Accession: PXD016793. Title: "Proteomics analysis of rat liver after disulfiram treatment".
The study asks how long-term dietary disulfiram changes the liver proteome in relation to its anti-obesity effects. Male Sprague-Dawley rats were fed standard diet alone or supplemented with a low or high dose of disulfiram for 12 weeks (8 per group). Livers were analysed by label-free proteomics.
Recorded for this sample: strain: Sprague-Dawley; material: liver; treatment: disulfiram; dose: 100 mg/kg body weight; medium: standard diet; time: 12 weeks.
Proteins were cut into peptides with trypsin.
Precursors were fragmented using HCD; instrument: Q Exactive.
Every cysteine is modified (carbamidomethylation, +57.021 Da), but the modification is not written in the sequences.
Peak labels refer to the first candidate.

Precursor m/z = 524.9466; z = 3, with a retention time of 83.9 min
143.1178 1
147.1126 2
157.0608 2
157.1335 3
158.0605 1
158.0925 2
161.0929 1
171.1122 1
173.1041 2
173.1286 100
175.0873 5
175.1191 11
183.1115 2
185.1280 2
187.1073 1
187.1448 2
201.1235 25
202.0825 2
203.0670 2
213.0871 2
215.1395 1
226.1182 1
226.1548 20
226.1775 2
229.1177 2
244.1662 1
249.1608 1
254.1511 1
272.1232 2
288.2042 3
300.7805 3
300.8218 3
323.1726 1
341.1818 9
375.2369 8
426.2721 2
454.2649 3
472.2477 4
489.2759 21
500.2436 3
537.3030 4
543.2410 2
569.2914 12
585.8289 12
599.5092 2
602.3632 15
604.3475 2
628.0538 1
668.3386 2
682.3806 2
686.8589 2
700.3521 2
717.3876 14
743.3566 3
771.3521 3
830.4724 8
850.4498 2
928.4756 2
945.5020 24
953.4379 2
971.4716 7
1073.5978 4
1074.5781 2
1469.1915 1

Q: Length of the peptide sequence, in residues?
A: Length: 14 residues.

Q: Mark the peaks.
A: [(175.1191, "y1 +R"), (288.2042, "y2 +I"), (375.2369, "y3 +S"), (489.2759, "y4 +N"), (602.3632, "y5 +I"), (717.3876, "y6 +D"), (830.4724, "y7 +I"), (945.5020, "y8 +D"), (1073.5978, "y9 +K"), (537.3030, "y9^2+"), (585.8289, "y10^2+ +P"), (686.8589, "y12^2+ +SD"), (201.1235, "b2 +SL"), (743.3566, "b7"), (971.4716, "b9 +ID"), (158.0925, "y1-NH3"), (472.2477, "y4-NH3"), (928.4756, "y8-NH3"), (183.1115, "b2-H2O"), (173.1286, "a2"), (202.0825, "int. NS"), (203.0670, "int. SD"), (213.0871, "int. DP"), (226.1548, "int. PK"), (229.1177, "int. DI"), (341.1818, "int. DPK"), (454.2649, "int. PKDI"), (569.2914, "int. PKDID"), (682.3806, "int. PKDIDI")]

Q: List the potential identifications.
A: SLSDPKDIDINSIR (near certain)